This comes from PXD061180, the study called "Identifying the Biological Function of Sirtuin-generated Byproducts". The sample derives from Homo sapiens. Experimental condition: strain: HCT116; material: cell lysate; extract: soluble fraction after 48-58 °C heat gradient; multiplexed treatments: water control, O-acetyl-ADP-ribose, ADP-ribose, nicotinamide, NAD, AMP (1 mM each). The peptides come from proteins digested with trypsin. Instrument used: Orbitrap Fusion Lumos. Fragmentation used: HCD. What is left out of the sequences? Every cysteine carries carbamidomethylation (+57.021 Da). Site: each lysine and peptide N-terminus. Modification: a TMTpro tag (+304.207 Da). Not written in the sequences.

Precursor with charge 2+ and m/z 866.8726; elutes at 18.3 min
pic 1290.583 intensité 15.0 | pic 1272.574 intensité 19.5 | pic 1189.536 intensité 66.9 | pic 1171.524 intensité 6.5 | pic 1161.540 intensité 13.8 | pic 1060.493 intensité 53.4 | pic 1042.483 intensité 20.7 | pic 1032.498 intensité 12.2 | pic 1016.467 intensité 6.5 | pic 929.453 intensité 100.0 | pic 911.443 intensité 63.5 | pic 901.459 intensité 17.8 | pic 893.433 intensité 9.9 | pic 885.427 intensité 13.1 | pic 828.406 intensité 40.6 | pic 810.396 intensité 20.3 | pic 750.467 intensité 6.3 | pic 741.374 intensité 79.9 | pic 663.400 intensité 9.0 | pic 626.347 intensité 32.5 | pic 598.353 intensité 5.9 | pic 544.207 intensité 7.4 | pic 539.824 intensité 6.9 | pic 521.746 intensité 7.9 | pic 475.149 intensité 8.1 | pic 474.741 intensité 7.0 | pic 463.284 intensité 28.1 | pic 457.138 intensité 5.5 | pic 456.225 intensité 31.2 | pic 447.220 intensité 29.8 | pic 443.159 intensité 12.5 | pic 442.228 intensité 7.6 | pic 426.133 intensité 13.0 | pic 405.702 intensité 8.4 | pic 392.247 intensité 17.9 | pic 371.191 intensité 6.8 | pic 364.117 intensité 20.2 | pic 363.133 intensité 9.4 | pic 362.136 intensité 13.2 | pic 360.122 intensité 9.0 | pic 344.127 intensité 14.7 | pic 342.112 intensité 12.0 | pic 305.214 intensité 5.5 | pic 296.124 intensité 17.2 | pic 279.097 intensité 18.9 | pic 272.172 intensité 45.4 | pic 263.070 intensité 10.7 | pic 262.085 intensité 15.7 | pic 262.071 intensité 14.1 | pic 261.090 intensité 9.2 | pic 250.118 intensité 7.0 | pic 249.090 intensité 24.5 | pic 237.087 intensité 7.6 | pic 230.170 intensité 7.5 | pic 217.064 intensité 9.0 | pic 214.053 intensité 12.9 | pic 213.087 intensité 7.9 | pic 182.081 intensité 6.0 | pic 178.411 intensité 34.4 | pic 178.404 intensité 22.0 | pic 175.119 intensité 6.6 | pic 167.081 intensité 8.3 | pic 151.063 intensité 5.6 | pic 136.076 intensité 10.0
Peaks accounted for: y1 +Y 182.081, y2 +N 296.124, y3 +M[+15.9949] 443.159, y4 +T 544.207, b1 +S 392.247, b2 +A 463.284, b3 +Y 626.347, b4 +D 741.374, b5 +S 828.406, b6 +T 929.453, b7 +M 1060.493, b8 +E 1189.536, b9 +T 1290.583, y2-NH3 279.097, y3-NH3 426.133, b5-H2O 810.396, b6-H2O 911.443, b7-H2O 1042.483, b8-H2O 1171.524, b9-H2O 1272.574, a3 598.353, a6 901.459, a7 1032.498, a8 1161.540, int. TM[+15.9949] 249.090, int. ME 261.090, int. M[+15.9949]N 262.085, int. TME-H2O 344.127, int. TME 362.136, int. TM[+15.9949]N 363.133, immonium Y 136.076, cleaved tag 305.214
What it could be: {"SAYDSTMETM[+15.9949]NY": "99%"}
Mods: oxidation on M10; Formula: C66[13C]7H110N14[15N]2O28S2; Calculated mass: 1731.7292 Da; Matched intensity: 66%; Bond coverage: 11 of 11; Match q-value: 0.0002; Peptide ends: one end was not made by the enzyme; Stretches of unproven order: none